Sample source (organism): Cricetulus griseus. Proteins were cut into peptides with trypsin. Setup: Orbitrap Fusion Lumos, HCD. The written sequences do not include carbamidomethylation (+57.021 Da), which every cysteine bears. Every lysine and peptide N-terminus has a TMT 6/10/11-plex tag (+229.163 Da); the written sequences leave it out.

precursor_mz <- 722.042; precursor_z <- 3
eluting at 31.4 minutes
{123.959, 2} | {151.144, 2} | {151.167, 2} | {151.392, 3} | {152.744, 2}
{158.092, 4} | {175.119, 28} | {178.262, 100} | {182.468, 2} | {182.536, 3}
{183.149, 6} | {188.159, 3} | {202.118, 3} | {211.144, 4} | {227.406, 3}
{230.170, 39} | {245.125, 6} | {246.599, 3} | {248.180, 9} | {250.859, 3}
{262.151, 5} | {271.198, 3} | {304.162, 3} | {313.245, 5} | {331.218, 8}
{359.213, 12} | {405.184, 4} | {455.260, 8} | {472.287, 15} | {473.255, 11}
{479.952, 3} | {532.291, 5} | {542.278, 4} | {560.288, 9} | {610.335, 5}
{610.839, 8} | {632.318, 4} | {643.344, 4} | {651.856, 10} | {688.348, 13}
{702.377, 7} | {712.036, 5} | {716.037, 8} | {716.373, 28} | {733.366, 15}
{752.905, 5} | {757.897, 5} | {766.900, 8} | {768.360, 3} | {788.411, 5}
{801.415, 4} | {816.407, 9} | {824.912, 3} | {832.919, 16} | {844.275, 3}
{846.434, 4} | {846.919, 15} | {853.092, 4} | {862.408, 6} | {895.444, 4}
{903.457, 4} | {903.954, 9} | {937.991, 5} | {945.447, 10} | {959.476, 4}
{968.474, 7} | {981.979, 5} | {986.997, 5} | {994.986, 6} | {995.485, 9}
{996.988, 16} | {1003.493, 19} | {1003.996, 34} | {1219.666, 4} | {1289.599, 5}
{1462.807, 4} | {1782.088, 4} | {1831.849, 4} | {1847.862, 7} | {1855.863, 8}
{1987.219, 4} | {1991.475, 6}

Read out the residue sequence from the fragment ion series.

A neutral mass of 2163.104 Da follows from the precursor at m/z 722.042 with charge 3+.

Here is the y series, read from the C-terminus and starting from water plus a proton (19.018):
y1 175.119: +156.101 = R
y2 262.151: +87.032 = S
y4 472.287: +210.136 = perhaps L/I + P (order unknown)
y5 632.318: +160.031 = C(+57.02)
y6 733.366: +101.048 = T
y7 862.408: +129.042 = E
y8 1219.666: +357.258 = K(+229.16)
How far from the last y ion to MH+? 944.45 = a gap, left open

In the b series, reading runs from the N-terminus and begins at a proton (1.007):
b1 359.213: +358.206 = E with the terminal +229.16
b2 473.255: +114.042 = N
b3 560.288: +87.033 = S
b4 688.348: +128.060 = Q
b5 816.407: +128.059 = Q
b6 945.447: +129.040 = E

Together the steps give ENSQQEKETC<gap 210.136>SR, with each open stretch written as its mass.

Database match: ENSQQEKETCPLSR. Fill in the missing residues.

PL accounts for the 210.136 gap (calc. 210.137).
Peptide mass: 2163.100 Da (calculated).

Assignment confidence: secure
Peak assignments:
158.092: y1-NH3+
175.119: y1+
183.149: PL-CO internal
211.144: PL internal
230.170: whole tag
245.125: y2-NH3+
262.151: y2+
331.218: a1+
359.213: b1+
455.260: y4-NH3+
472.287: y4+
473.255: b2+
532.291: a3+
542.278: b3-H2O+
560.288: b3+
610.335: y8++
632.318: y5+
643.344: b7-NH3++
651.856: b7++
688.348: b4+
716.037: parent-H2O+++
716.373: b8++
733.366: y6+
757.897: b9-H2O++
766.900: b9++
788.411: a5+
816.407: b5+
846.434: y12++
846.919: b10++
862.408: y7+
895.444: b11++
903.457: y13++
945.447: b6+
986.997: b13-NH3++
1219.666: y8+